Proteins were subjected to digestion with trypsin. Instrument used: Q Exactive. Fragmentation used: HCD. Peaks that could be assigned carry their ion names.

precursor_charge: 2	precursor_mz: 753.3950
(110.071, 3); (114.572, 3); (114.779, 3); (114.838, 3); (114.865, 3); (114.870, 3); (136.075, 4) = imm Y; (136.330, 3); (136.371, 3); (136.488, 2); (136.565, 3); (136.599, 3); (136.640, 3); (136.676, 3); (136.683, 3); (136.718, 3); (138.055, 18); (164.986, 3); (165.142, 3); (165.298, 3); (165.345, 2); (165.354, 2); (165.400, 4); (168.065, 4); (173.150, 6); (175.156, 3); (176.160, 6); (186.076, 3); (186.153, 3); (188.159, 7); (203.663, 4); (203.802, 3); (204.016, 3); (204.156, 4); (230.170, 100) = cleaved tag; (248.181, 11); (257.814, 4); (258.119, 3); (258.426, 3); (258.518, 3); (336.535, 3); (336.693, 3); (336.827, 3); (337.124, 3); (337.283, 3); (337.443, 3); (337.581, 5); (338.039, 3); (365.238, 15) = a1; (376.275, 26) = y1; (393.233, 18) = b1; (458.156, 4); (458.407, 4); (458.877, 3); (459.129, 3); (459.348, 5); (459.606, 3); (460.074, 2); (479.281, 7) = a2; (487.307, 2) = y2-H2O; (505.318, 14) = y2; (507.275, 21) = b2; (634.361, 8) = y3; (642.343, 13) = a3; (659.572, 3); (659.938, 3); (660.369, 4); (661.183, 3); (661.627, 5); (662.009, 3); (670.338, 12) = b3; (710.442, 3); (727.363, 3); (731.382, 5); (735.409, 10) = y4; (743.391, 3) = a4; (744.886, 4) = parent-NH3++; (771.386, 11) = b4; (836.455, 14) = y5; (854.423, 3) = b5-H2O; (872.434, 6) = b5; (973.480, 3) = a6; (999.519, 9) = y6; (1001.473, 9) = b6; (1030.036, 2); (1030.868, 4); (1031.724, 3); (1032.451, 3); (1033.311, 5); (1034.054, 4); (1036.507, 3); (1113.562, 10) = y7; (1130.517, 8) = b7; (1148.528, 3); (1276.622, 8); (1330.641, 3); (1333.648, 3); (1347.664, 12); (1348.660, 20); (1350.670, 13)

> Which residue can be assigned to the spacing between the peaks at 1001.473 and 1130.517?
The gap comes to 129.044. The residue that fits is glutamate (E), residue mass 129.043.

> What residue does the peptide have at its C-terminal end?
Lysine (K).

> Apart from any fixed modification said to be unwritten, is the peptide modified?
Yes. Mods: a TMT 6/10/11-plex tag on the N-terminus and a TMT 6/10/11-plex tag on K8.

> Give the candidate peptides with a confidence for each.
(+229.16)-YNYTTEEK(+229.16) - 99%

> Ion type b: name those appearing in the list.
b1, b2, b3, b4, b5, b6 and b7.